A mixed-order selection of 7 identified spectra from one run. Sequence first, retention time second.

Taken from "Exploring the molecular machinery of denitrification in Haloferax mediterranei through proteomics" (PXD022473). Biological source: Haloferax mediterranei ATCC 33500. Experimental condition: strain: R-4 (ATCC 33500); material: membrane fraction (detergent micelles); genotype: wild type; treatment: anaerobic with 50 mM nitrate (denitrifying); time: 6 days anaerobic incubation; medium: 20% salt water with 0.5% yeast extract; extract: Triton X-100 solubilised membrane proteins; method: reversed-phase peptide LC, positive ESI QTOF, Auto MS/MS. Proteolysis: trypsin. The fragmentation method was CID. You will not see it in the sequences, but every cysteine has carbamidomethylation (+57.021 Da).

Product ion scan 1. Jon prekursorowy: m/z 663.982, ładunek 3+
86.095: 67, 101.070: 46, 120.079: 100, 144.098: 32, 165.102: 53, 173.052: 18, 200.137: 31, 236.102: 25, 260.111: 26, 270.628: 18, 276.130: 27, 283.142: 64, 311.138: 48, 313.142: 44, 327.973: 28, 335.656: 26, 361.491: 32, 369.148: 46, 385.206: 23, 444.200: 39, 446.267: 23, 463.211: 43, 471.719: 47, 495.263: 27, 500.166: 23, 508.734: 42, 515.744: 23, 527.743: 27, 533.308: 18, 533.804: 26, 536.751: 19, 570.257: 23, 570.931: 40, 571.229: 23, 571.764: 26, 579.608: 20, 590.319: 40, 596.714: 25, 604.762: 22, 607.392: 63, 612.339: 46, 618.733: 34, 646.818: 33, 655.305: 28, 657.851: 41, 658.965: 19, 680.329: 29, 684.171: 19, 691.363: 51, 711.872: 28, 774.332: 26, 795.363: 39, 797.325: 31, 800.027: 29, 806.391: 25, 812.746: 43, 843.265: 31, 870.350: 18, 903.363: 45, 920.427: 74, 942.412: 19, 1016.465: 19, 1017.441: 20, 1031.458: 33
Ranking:
* GSHSPTLDFQNDTSGEVAK, probability 0.99
Fragment matches: 446.27 (y4) | 590.32 (y6 +SG) | 691.36 (y7 +T) | 806.39 (y8 +D) | 920.43 (y9 +N) | 369.15 (b4) | 680.33 (b7 +PTL) | 795.36 (b8 +D) | 471.72 (b9 2+ +F) | 1031.46 (y10-NH3) | 515.74 (y10-H2O 2+) | 86.10 (immonium L/I) | 101.07 (immonium Q) | 120.08 (immonium F)
RT: 44.8 min

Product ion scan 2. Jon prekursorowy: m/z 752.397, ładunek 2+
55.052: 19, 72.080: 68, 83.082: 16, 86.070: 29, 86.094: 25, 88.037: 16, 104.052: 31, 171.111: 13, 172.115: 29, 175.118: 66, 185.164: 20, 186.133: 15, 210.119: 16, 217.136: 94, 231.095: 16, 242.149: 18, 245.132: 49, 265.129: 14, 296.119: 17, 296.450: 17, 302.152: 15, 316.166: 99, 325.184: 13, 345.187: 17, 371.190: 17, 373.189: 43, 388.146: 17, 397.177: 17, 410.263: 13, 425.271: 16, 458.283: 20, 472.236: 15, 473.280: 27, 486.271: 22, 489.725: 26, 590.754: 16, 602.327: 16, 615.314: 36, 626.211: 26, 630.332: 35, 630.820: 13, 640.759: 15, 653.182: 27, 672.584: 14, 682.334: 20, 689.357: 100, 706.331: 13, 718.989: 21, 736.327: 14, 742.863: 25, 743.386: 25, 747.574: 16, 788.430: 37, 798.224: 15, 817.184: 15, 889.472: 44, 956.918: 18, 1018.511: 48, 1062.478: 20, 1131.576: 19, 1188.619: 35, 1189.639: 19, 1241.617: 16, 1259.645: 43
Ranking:
* MIAGLETVSEGQIR, probability 0.99
Fragment matches: 175.12 (y1 +R) | 473.28 (y4 +GQI) | 602.33 (y5 +E) | 689.36 (y6 +S) | 788.43 (y7 +V) | 889.47 (y8 +T) | 1018.51 (y9 +E) | 1188.62 (y11 +GL) | 1259.65 (y12 +A) | 630.33 (y12 2+) | 245.13 (b2 +MI) | 316.17 (b3 +A) | 373.19 (b4 +G) | 486.27 (b5 +L) | 615.31 (b6 +E) | 217.14 (a2) | 743.39 (parent-H2O 2+) | 171.11 (internal GL) | 231.10 (internal ET) | 242.15 (internal QI) | 371.19 (internal AGLE) | 72.08 (immonium V) | 86.09 (immonium L/I) | 104.05 (immonium M)
RT: 62.9 min

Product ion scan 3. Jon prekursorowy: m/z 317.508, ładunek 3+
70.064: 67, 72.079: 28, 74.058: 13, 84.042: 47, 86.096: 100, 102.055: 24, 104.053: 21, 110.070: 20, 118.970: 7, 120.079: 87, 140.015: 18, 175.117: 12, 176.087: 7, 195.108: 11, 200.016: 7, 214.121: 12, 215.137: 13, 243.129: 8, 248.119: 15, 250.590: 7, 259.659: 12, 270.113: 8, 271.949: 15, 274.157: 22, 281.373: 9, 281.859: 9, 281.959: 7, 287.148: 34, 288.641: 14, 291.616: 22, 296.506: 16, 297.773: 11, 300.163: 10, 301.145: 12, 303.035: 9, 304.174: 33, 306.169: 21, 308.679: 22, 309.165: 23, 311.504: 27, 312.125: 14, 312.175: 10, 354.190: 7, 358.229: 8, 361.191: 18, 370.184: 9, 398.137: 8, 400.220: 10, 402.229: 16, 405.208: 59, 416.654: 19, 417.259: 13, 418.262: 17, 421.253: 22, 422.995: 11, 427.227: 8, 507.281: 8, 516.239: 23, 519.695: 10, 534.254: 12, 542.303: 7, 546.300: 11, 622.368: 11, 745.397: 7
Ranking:
* FRLETER, probability 0.95
Fragment matches: 175.12 (y1 +R) | 405.21 (y3 +TE) | 534.25 (y4 +E) | 402.23 (y6 2+ +RL) | 304.17 (b2 +FR) | 417.26 (b3 +L) | 546.30 (b4 +E) | 516.24 (y4-H2O) | 287.15 (b2-NH3) | 311.50 (parent-H2O 3+) | 86.10 (immonium L/I) | 102.06 (immonium E) | 120.08 (immonium F)
RT: 27.6 min

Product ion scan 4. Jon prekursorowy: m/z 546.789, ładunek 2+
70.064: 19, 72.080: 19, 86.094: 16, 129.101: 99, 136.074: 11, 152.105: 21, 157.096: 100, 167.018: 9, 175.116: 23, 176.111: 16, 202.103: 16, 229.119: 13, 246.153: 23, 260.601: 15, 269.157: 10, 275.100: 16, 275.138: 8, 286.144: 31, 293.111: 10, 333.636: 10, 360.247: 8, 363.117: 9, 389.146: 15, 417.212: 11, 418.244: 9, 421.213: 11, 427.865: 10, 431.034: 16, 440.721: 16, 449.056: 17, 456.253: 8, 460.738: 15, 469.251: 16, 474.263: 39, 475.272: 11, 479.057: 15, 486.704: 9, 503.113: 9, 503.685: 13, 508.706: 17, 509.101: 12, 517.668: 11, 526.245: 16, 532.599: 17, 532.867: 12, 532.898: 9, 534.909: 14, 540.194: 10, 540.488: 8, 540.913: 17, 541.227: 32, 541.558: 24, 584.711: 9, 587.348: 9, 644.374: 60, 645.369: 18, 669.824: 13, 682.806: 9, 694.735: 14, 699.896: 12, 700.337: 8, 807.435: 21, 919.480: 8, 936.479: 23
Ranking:
* GVEYGLDIAR, probability 0.99
Fragment matches: 175.12 (y1 +R) | 246.15 (y2 +A) | 474.26 (y4 +DI) | 587.35 (y5 +L) | 644.37 (y6 +G) | 807.44 (y7 +Y) | 936.48 (y8 +E) | 157.10 (b2 +GV) | 286.14 (b3 +E) | 456.25 (y4-H2O) | 129.10 (a2) | 229.12 (internal VE) | 275.10 (internal EY-H2O) | 293.11 (internal EY) | 72.08 (immonium V) | 86.09 (immonium L/I) | 136.07 (immonium Y)
RT: 54.2 min

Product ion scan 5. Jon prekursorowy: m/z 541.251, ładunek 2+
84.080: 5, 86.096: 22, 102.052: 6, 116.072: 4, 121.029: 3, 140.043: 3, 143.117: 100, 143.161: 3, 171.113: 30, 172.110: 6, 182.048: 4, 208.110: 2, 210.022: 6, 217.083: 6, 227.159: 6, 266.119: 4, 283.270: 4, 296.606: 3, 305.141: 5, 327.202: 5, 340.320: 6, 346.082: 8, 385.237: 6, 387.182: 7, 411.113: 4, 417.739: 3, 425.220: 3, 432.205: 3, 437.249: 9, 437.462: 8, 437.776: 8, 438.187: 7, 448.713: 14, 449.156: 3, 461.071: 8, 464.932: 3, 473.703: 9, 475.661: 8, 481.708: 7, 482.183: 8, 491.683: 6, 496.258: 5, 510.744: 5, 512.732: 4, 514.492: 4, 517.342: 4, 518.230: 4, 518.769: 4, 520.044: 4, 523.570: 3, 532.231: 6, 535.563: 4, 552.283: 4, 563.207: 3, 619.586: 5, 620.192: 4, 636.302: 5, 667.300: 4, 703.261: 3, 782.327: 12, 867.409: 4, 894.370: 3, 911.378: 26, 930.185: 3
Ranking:
* GIEDDDYVR, probability 0.90
Fragment matches: 437.25 (y3 +YVR) | 552.28 (y4 +D) | 667.30 (y5 +D) | 782.33 (y6 +D) | 911.38 (y7 +E) | 512.73 (y8 2+ +I) | 171.11 (b2 +GI) | 143.12 (a2) | 532.23 (parent-H2O 2+) | 86.10 (immonium L/I)
RT: 31.8 min

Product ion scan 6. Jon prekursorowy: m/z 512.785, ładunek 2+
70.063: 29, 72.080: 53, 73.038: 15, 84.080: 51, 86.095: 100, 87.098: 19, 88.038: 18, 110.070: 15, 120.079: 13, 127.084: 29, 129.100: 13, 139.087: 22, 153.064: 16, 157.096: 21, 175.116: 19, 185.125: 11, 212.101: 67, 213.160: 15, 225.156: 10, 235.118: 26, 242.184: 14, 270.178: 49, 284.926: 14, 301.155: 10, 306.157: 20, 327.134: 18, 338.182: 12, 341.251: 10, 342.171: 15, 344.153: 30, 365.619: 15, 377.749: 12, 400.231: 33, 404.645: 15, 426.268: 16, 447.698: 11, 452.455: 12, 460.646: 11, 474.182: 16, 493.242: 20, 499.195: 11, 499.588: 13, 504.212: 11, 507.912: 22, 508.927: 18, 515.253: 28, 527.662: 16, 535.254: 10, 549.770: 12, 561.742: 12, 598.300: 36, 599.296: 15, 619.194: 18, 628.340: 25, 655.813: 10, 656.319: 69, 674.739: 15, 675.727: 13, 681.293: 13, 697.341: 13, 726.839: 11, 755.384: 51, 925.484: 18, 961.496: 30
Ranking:
* VGIVGFNYR, probability 0.99
Fragment matches: 175.12 (y1 +R) | 338.18 (y2 +Y) | 599.30 (y4 +FN) | 656.32 (y5 +G) | 755.38 (y6 +V) | 925.48 (y8 +GI) | 157.10 (b2 +VG) | 270.18 (b3 +I) | 426.27 (b5 +VG) | 139.09 (b2-H2O) | 129.10 (a2) | 242.18 (a3) | 72.08 (immonium V) | 86.10 (immonium L/I) | 120.08 (immonium F) | 87.10 (immonium L/I 13C)
RT: 61.4 min

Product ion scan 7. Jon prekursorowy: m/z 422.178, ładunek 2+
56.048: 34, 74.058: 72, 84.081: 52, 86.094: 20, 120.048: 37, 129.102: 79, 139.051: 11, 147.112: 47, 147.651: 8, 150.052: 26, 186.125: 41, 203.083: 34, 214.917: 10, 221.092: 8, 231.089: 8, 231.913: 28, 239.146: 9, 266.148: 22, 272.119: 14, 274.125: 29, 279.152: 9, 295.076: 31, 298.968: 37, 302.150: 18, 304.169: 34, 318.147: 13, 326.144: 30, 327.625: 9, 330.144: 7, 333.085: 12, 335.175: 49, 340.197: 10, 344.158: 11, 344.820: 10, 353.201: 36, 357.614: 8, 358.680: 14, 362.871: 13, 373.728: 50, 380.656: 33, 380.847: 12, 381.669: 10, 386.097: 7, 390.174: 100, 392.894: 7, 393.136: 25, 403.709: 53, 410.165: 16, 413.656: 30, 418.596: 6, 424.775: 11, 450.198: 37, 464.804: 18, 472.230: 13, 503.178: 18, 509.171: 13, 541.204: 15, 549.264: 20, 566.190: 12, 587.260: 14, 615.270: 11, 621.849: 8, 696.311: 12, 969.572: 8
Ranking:
* M[Oxidation]M[Oxidation]VDGMK, probability 0.90
Fragment matches: 147.11 (y1 +K) | 335.18 (y3 +GM) | 450.20 (y4 +D) | 549.26 (y5 +V) | 696.31 (y6 +M[Oxidation]) | 295.08 (b2 +M[Oxidation]M[Oxidation]) | 509.17 (b4 +VD) | 566.19 (b5 +G) | 129.10 (y1-H2O) | 318.15 (y3-NH3) | 330.14 (b3-CH4SO) | 120.05 (a1) | 390.17 (parent-CH4SO 2+) | 413.66 (parent-NH3 2+) | 84.08 (immonium K-NH3)
RT: 10.2 min